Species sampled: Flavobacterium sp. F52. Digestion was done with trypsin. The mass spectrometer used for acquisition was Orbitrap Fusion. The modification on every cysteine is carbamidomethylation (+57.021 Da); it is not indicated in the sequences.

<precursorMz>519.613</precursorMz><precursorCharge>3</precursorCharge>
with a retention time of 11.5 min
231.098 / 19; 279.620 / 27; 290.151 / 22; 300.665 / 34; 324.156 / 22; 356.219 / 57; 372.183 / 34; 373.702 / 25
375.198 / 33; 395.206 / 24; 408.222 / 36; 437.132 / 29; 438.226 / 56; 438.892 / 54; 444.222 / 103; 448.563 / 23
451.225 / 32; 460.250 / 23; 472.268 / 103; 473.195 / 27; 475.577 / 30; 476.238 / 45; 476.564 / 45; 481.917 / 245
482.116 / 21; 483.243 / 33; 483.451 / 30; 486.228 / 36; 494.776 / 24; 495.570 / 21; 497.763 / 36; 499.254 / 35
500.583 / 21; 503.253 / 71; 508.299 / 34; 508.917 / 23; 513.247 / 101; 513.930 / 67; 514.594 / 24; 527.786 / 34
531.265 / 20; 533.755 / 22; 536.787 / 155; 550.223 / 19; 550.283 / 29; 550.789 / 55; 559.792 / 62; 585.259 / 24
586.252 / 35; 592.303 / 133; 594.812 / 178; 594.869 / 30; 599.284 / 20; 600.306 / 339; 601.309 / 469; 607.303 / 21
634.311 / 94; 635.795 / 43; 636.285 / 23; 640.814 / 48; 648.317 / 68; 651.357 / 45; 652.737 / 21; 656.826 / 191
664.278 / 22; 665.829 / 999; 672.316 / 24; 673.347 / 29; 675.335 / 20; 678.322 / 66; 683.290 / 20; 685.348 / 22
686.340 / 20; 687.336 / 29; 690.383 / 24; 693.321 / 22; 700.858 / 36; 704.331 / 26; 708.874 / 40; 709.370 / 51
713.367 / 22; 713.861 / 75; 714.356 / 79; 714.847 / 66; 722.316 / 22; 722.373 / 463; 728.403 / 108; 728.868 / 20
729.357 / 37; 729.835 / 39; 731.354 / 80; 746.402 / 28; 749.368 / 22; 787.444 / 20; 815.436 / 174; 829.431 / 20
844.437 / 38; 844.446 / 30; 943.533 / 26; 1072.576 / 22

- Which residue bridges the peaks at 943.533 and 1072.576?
  The gap is 129.043, which matches glutamate (E), residue mass 129.043.

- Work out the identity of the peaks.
  375.198: y3+ +AER | 503.253: y4+ +Q | 600.306: y5+ +P | 728.403: y6+ +K | 815.436: y7+ +S | 408.222: y7++ | 943.533: y8+ +K | 472.268: y8++ | 1072.576: y9+ +E | 536.787: y9++ | 601.309: y10++ +E | 665.829: y11++ +E | 444.222: y11+++ | 722.373: y12++ +L | 481.917: y12+++ | 356.219: b3+ +LLE | 829.431: b7+ | 527.786: b9++ +KP | 486.228: y4-NH3+ | 592.303: y10-H2O++ | 656.826: y11-H2O++ | 713.367: y12-H2O++ | 713.861: y12-NH3++ | 513.930: p-NH3+++

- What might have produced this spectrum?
  LLEEEKSKPQAER - near certain